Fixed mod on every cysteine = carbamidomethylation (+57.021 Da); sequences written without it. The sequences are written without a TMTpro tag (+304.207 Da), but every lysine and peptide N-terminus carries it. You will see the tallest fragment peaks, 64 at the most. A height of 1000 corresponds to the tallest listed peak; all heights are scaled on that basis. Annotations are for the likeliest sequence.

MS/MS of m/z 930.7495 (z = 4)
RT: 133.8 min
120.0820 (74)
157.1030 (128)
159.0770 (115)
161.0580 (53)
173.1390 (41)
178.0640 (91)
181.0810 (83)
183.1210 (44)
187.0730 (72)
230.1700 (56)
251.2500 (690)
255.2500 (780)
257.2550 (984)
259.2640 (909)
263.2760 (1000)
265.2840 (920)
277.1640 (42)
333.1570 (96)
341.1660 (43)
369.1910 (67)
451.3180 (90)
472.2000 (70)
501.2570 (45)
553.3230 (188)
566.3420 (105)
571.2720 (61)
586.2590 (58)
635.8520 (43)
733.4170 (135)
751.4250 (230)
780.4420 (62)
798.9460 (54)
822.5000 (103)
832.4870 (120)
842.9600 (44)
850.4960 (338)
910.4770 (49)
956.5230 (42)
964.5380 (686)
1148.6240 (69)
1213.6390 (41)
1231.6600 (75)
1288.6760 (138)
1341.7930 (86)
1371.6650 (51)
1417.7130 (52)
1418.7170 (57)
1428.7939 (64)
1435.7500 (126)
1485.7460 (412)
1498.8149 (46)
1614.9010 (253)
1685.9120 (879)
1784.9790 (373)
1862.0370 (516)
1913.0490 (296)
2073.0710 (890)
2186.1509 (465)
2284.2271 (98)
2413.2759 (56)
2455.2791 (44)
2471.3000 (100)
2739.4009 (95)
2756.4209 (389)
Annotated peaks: y1 +K (451.3180) | y2 +D (566.3420) | y4 +DV (780.4420) | y6 +KE (1341.7930) | y7 +S (1428.7939) | y9 +EG (1614.9010) | y10 +A (1685.9120) | y11 +V (1784.9790) | y12 +Q (1913.0490) | y13 +C (2073.0710) | y14 +I (2186.1509) | y17 +GEV (2471.3000) | y20 +PST (2756.4209) | b2 +TF (553.3230) | b4 +PT (751.4250) | b5 +V (850.4960) | b6 +N (964.5380) | b8 +PS (1148.6240) | b11 +TGE (1435.7500) | y9-18^2 (798.9460) | y20-17 (2739.4009) | b4-18 (733.4170) | b5-18 (832.4870) | b9-18 (1231.6600) | b10-18 (1288.6760) | b11-18 (1417.7130) | b11-17 (1418.7170) | a5 (822.5000) | int(TG) (159.0770) | int(PSTGE) (472.2000) | int(PSTGEV) (571.2720) | Imm-F (120.0820)
Candidates, best first:
1. TFPTVNPSTGEVICQVAEGSKEDVDK (confidence 0.99)
Mods: only the fixed ones
Theoretical neutral mass: 3718.9545 Da
Bonds covered: 18 of 25
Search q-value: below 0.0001
Measured neutral mass: 3718.969 Da

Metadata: The sample originates from Cricetulus griseus. Conditions of this sample: run type: fraction series; strain: CHO-K1 GS; material: cells; extract: tryptic peptides, high pH reversed-phase fraction; fraction: fraction 3. The enzyme used for digestion was trypsin. The instrument used was timsTOF Pro.